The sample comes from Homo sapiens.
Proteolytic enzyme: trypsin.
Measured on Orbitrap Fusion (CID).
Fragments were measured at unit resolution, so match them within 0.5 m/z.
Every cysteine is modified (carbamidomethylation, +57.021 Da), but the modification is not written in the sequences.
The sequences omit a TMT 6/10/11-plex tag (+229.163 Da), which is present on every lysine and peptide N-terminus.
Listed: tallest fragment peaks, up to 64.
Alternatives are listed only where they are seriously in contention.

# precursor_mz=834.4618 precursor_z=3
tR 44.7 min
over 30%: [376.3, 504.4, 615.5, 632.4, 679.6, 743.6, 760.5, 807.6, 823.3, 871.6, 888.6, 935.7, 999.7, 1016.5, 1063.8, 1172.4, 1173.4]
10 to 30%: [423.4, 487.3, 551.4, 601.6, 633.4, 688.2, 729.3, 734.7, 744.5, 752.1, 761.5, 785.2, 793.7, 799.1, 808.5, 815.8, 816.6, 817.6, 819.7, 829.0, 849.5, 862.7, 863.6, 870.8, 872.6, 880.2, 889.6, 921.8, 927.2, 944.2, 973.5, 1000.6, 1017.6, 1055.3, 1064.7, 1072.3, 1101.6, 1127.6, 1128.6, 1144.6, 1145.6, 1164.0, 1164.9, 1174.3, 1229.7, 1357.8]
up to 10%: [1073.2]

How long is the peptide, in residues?
14 residues long.

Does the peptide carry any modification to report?
Nope.

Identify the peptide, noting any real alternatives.
- EKEQQQQQQQQQQK (99%)

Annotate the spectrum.
| m/z | ion |
|---|---|
| 376.3 | y(1) |
| 423.4 | b(3) 2+ |
| 487.3 | y(2)-NH3 or b(4) 2+ |
| 504.4 | y(2) |
| 551.4 | b(5) 2+ |
| 615.5 | b(6) 2+ |
| 632.4 | y(3) |
| 633.4 | y(3) M+1 |
| 679.6 | b(7) 2+ |
| 743.6 | b(8) 2+ |
| 760.5 | y(4) |
| 761.5 | y(4) M+1 |
| 807.6 | b(9) 2+ |
| 817.6 | a(3) |
| 829.0 | y(11) 2+ |
| 862.7 | b(10)-H2O 2+ |
| 871.6 | b(10) 2+ |
| 888.6 | y(5) |
| 889.6 | y(5) M+1 |
| 935.7 | b(11) 2+ |
| 973.5 | b(4) |
| 999.7 | b(12) 2+ |
| 1016.5 | y(6) |
| 1017.6 | y(6) M+1 |
| 1063.8 | b(13) 2+ |
| 1072.3 | y(13) 2+ |
| 1101.6 | b(5) |
| 1127.6 | y(7)-NH3 |
| 1144.6 | y(7) |
| 1145.6 | y(7) M+1 |
| 1229.7 | b(6) |
| 1357.8 | b(7) |

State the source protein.
ATP-binding cassette sub-family F member 1 (ABCF1, Q8NE71), residues 61 to 74.